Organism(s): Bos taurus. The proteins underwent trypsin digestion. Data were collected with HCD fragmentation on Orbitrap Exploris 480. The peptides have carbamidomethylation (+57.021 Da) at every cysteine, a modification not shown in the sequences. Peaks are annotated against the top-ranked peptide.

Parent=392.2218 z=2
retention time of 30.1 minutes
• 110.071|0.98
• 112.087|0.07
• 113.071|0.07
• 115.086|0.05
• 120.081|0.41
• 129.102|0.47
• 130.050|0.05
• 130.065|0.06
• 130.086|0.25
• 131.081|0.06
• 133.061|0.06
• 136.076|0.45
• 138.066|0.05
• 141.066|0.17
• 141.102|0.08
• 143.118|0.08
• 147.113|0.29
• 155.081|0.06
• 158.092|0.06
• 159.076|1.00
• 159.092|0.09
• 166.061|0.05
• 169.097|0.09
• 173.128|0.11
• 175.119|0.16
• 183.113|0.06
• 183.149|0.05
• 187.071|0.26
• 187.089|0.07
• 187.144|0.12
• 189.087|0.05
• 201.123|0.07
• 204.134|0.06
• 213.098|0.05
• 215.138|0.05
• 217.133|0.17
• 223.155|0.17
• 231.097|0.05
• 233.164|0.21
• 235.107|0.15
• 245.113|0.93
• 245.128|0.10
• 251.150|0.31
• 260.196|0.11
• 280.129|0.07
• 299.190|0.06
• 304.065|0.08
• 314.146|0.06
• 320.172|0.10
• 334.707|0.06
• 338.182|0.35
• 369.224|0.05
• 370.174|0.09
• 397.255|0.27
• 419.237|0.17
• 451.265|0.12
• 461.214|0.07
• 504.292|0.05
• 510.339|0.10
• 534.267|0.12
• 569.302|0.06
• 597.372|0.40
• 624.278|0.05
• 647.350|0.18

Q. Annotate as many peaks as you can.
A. 110.071 = immonium H, 129.102 = y1-18, 130.086 = y1-17, 147.113 = y1, 159.076 = a2, 187.071 = b2, 260.196 = y2, 299.190 = y5^2, 320.172 = int SIH-18, 334.707 = y6^2, 338.182 = int SIH, 397.255 = y3, 451.265 = int SIHL, 510.339 = y4, 597.372 = y5

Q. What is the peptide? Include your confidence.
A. DASIHLK (confidence 99%)